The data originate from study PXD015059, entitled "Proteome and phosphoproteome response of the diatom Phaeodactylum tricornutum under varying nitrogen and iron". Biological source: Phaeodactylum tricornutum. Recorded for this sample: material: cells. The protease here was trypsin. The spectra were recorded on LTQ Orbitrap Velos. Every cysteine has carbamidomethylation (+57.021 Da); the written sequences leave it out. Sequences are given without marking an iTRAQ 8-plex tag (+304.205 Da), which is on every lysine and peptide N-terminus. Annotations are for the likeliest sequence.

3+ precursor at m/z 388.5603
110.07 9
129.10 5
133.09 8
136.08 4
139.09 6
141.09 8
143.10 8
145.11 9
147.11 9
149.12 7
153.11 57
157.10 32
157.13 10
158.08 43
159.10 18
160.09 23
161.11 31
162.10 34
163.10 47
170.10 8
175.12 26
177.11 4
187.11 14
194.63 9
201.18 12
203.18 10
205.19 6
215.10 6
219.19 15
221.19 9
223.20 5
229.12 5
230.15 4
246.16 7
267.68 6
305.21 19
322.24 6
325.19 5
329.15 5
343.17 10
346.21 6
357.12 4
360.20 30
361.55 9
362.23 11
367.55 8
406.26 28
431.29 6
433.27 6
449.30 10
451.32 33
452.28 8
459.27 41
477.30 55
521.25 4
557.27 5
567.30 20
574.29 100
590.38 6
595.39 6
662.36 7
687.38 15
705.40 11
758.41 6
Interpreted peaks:
574.29: y5
477.30: b2
459.27: y4
360.20: y3
406.26: b1
175.12: y1
687.38: y6
705.40: b4
343.17: y3-NH3
449.30: a2
246.16: y2
758.41: y7
590.38: b3
329.15: int. DVN
557.27: y5-NH3
Candidate: TAIDVNAR - 0.99
Mods: only the fixed ones
Formula: C42[13C]7H86N15[15N]O16
Calculated mass: 1162.6613 Da
Intensity explained: 36%
Backbone bonds with an ion: 7 of 7
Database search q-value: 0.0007
Measured neutral mass: 1162.659 Da
Order not fixed by the main ion series: none